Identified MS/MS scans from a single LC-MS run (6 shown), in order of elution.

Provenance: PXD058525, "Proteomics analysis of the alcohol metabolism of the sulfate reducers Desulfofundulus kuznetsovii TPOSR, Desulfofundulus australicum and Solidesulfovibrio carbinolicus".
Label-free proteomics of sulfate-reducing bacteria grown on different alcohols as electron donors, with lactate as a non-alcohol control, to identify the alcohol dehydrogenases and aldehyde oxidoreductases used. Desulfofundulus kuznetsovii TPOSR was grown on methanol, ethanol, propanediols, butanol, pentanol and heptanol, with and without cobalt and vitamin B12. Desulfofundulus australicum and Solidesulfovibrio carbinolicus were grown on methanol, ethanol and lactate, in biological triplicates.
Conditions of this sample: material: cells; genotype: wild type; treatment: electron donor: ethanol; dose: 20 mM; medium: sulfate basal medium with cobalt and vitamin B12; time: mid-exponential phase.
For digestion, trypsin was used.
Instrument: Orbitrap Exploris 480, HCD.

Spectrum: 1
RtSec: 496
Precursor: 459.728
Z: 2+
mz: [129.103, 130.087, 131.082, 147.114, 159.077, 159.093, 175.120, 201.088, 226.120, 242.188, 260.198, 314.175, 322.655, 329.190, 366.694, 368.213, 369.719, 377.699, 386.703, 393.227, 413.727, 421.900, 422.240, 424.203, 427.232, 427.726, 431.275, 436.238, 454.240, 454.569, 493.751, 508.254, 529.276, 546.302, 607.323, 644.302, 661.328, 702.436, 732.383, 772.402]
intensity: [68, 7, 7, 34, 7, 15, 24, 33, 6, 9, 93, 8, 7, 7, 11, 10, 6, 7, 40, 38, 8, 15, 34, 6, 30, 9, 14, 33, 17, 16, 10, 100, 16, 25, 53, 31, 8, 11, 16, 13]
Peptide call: ADWDAGKR (90%)
Protein match: UPF0434 protein C3Y92_02835 (C3Y92_02835, A0A4P6HK59)
Ions assigned: 159.077 -> a2 | 159.093 -> immonium W | 175.120 -> y1 | 366.694 -> y6++ | 431.275 -> y4 | 529.276 -> y5-NH3 | 546.302 -> y5 | 732.383 -> y6

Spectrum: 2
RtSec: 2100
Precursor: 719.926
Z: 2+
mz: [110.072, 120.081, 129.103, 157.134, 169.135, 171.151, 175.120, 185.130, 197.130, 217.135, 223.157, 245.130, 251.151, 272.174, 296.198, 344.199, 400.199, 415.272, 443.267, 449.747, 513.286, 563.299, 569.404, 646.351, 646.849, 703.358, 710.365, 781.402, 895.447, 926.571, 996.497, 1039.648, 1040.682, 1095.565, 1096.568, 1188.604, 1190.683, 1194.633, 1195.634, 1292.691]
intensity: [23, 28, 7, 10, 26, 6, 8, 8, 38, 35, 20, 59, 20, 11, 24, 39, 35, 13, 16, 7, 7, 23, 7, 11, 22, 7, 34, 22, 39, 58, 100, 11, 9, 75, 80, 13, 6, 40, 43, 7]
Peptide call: YVHLPLDLVTLR (90%)
Protein match: Diphosphate--fructose-6-phosphate 1-phosphotransferase (C3Y92_15425, A0A4P6HPC6)
Ions assigned: 110.072 -> immonium H | 175.120 -> y1 | 245.130 -> b2-H2O | 400.199 -> b3 | 513.286 -> b4 | 926.571 -> y8 | 1039.648 -> y9
Looks chimeric with: FPVVTNAFGSFPR, 2+, precursor 719.88. Ions: 272.174 -> y2 | 344.199 -> b3 | 443.267 -> b4 | 563.299 -> y5 | 710.365 -> y6 | 781.402 -> y7 | 895.447 -> y8 | 996.497 -> y9 | 1095.565 -> y10 | 1194.633 -> y11

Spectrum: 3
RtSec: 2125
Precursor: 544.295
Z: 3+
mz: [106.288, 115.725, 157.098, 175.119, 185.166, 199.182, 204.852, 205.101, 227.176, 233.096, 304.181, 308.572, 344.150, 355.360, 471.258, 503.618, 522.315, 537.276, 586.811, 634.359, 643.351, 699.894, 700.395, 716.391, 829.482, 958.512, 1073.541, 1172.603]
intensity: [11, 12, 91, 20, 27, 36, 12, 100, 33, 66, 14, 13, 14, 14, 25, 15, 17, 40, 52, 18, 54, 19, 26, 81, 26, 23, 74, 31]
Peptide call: TMILVDELGHYALR (99%)
Protein match: ImmA/IrrE family metallo-endopeptidase (C3Y92_06735, A0A4P6HIQ0)
Ions assigned: 175.119 -> y1 | 199.182 -> internal IL-CO | 205.101 -> a2 | 227.176 -> internal IL | 233.096 -> b2 | 537.276 -> y9++ | 586.811 -> y10++ | 643.351 -> y11++ | 699.894 -> y12++ | 700.395 -> y12++ isotope | 716.391 -> y6 | 829.482 -> y7 | 958.512 -> y8 | 1073.541 -> y9 | 1172.603 -> y10

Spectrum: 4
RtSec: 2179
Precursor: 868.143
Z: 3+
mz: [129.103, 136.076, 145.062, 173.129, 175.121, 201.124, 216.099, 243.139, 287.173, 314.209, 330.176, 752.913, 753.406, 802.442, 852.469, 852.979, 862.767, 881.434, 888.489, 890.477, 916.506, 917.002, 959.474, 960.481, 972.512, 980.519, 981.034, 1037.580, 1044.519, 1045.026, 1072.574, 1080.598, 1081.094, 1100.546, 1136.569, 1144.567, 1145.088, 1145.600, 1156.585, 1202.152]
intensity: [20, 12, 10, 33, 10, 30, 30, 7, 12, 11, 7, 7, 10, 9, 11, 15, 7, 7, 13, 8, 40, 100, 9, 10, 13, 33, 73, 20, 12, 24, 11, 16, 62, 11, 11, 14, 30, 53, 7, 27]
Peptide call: TVLESLQGATVNFVPRPPASYSLR (90%)
Protein match: Uncharacterized protein (C3Y92_04685, A0A4P6HJ28)
Ions assigned: 136.076 -> immonium Y | 173.129 -> a2 | 175.121 -> y1 | 201.124 -> b2 | 314.209 -> b3 | 753.406 -> b7-H2O | 852.469 -> y15++ | 890.477 -> y8 | 916.506 -> y17++ | 980.519 -> y18++ | 981.034 -> b19-NH3++ | 1080.598 -> y20++ | 1136.569 -> y21-NH3++ | 1145.088 -> y21++ | 1145.600 -> y21++ isotope

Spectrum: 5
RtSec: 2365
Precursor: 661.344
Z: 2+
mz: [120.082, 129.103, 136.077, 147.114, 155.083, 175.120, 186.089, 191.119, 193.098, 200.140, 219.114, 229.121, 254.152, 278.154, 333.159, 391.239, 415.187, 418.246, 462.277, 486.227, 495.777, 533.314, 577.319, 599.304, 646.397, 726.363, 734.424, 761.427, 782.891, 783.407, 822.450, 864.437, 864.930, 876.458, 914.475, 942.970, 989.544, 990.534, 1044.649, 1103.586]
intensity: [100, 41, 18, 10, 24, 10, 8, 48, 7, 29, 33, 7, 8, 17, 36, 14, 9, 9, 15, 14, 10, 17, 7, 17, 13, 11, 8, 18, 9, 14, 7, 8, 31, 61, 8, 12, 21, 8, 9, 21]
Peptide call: FANIDDIAALMK (90%)
Protein match: 3-oxoacyl-ACP synthase (C3Y92_01255, A0A4P6HRS7)
Ions assigned: 120.082 -> immonium F | 129.103 -> y1-H2O | 147.114 -> y1 | 186.089 -> internal AN | 191.119 -> a2 | 219.114 -> b2 | 229.121 -> internal ID | 278.154 -> y2 | 333.159 -> b3 | 391.239 -> y3 | 415.187 -> internal DDIA | 462.277 -> y4 | 533.314 -> y5 | 646.397 -> y6 | 761.427 -> y7 | 876.458 -> y8 | 989.544 -> y9 | 1103.586 -> y10

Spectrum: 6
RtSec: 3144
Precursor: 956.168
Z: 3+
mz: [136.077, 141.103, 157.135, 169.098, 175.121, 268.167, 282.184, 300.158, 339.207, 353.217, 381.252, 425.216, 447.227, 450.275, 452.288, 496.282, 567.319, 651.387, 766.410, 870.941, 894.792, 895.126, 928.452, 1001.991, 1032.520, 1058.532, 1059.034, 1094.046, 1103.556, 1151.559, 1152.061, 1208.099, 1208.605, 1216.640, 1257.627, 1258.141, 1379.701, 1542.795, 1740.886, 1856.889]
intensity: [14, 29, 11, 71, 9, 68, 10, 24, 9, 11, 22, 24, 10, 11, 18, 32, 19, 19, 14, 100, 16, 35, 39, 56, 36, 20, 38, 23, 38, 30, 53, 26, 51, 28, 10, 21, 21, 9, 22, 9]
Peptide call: LAPAVLDALFDPTYYLAHEDLIYSR (99%)
Protein match: Adenylosuccinate lyase (C3Y92_19930, A0A4P6HRR1)
Ions assigned: 136.077 -> immonium Y | 141.103 -> internal AP-CO | 157.135 -> a2 | 169.098 -> internal AP | 175.121 -> y1 | 268.167 -> internal PAV | 282.184 -> b3 | 300.158 -> internal LDA | 339.207 -> internal APAV | 353.217 -> b4 | 381.252 -> internal PAVL | 425.216 -> y3 | 447.227 -> internal DALF | 452.288 -> b5 | 496.282 -> internal PAVLD | 567.319 -> internal PAVLDA | 651.387 -> y5 | 766.410 -> y6 | 870.941 -> y14++ | 894.792 -> y23+++ | 895.126 -> y23+++ isotope | 928.452 -> y15++ | 1001.991 -> y16++ | 1032.520 -> y8 | 1058.532 -> y17++ | 1059.034 -> y17++ isotope | 1094.046 -> y18++ | 1103.556 -> y9 | 1151.559 -> y19++ | 1152.061 -> y19++ isotope | 1208.099 -> y20++ | 1208.605 -> y20++ isotope | 1216.640 -> y10 | 1257.627 -> y21++ | 1379.701 -> y11 | 1740.886 -> y14